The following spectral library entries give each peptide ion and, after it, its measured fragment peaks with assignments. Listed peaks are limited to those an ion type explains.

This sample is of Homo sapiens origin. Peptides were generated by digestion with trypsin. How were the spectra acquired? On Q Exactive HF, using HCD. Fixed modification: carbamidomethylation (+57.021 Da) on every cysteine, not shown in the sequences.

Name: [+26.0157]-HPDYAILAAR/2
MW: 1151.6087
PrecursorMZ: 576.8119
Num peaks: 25
136.075 127 imm(Y)
136.087 653 a1
157.108 21 y1-H2O
158.092 167 y1-NH3
164.082 57 b1
175.118 999 y1
229.129 37 y2-NH3
261.134 68 b2
300.166 27 y3-NH3
317.193 26 y3
350.134 28 internal DYA
358.151 21 b3-H2O
376.149 40 internal PDY
413.250 19 y4-NH3
430.276 66 y4
447.187 56 internal PDYA
543.360 52 y5
567.804 33 prec-H2O(2+)
568.307 36 prec-H2O(2+)+i
614.397 68 y6
723.345 32 b6
777.460 300 y7
875.457 26 y8-NH3
892.488 147 y8
989.539 412 y9
Confidence: 0.90

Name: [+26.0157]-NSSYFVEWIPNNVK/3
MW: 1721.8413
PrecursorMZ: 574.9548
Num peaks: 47
120.080 334 imm(F)
129.102 178 y1-H2O
130.086 64 y1-NH3
136.075 264 imm(Y)
141.065 31 b1
147.112 154 y1
159.091 999 imm(W)
183.149 63 internal IP-CO
186.123 50 internal NV-CO
200.103 73 a2
201.123 32 internal VE-CO
210.087 97 b2-H2O
211.144 50 internal IP
212.102 264 internal PN
214.118 27 internal NV
219.149 54 internal FV-CO
228.097 183 b2
229.093 135 internal NN
229.118 32 internal VE
246.180 43 y2
247.143 27 internal FV
283.143 66 internal YF-CO
286.163 107 y5(2+)
287.134 63 a3
297.118 533 b3-H2O
298.102 39 b3-NH3
311.138 46 internal YF
315.129 408 b3
326.145 508 internal PNN
328.161 31 internal NNV
343.196 49 y3-NH3
360.223 97 y3
425.213 203 internal PNNV
439.229 26 internal IPNN
450.197 92 a4
457.239 65 y4-NH3
460.181 332 b4-H2O
474.265 106 y4
478.191 262 b4
554.291 70 y5-NH3
571.318 945 y5
597.266 40 a5
607.250 35 b5-H2O
625.259 150 b5
684.400 95 y6
724.327 60 b6
870.481 29 y7
Confidence: 0.90